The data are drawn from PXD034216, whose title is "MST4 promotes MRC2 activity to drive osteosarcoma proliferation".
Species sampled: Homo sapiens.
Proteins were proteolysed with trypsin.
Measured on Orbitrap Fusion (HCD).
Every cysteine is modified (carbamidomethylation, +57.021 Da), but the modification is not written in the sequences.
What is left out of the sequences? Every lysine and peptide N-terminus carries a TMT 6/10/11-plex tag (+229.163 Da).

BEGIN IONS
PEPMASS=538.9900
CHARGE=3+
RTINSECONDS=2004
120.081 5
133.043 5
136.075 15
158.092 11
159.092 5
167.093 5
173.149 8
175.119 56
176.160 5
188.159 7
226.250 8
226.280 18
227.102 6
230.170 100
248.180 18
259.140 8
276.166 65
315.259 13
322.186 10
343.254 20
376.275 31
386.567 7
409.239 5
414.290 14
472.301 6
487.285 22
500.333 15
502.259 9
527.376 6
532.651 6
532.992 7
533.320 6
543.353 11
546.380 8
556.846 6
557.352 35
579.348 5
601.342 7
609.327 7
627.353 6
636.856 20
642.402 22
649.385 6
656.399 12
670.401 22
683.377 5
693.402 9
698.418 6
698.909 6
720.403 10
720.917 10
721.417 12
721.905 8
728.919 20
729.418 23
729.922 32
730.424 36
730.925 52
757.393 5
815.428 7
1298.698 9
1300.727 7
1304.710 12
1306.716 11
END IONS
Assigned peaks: 175.119 is y1, 276.166 is y2, 502.259 is y4, 487.285 is y6^2, 601.342 is y8^2, 636.856 is y9^2, 343.254 is b1, 414.290 is b2, 527.376 is b3, 642.402 is b4, 500.333 is b5^2, 557.352 is b6^2, 670.401 is b8^2, 720.917 is b9^2, 158.092 is y1-NH3, 259.140 is y2-NH3, 315.259 is a1, 532.992 is p-H2O^3, 533.320 is p-NH3^3, 230.170 is intact tag, 721.417 is b9^2 M+1
Top hit: IALDKNPETR, confident
Modified residues: only the fixed ones
Formula: C65[13C]8H125N17[15N]2O21
Calculated mass: 1613.9507 Da
Bond coverage: 8 of 9
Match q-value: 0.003
Taxon: Homo sapiens
Residues the ladder does not order: P7-E8